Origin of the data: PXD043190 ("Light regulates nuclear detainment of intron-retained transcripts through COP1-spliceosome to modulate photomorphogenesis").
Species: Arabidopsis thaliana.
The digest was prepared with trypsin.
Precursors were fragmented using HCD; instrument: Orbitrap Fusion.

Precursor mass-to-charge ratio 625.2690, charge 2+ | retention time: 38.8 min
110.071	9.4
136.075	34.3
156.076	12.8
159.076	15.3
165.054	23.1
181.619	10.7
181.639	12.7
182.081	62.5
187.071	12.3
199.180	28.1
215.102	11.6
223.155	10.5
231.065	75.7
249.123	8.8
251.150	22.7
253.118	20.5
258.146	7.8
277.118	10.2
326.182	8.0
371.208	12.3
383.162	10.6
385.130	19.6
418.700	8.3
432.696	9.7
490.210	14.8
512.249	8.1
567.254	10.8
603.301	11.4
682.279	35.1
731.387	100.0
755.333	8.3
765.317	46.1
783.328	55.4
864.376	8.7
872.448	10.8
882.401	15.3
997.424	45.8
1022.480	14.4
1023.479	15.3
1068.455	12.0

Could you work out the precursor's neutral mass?
1248.523 Da, the result of (m/z minus 1.00728) times 2.

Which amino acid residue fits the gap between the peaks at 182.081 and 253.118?
Gap 71.037: alanine (A), residue mass 71.037.

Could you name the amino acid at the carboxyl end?
Tyrosine [Y].

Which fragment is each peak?
110.071 -> imm. H, 136.075 -> imm. Y, 159.076 -> internal DA-28, 182.081 -> y(1), 187.071 -> internal DA, 215.102 -> internal VD, 223.155 -> a(2), 251.150 -> b(2), 253.118 -> y(2), 383.162 -> b(8)-18^2+, 432.696 -> b(9)-18^2+, 490.210 -> b(10)-18^2+, 567.254 -> b(6), 682.279 -> b(7), 755.333 -> a(8), 765.317 -> b(8)-18, 783.328 -> b(8), 864.376 -> b(9)-18, 882.401 -> b(9), 997.424 -> b(10), 1068.455 -> b(11)

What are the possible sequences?
HLGGSDDTVDAY, 0.99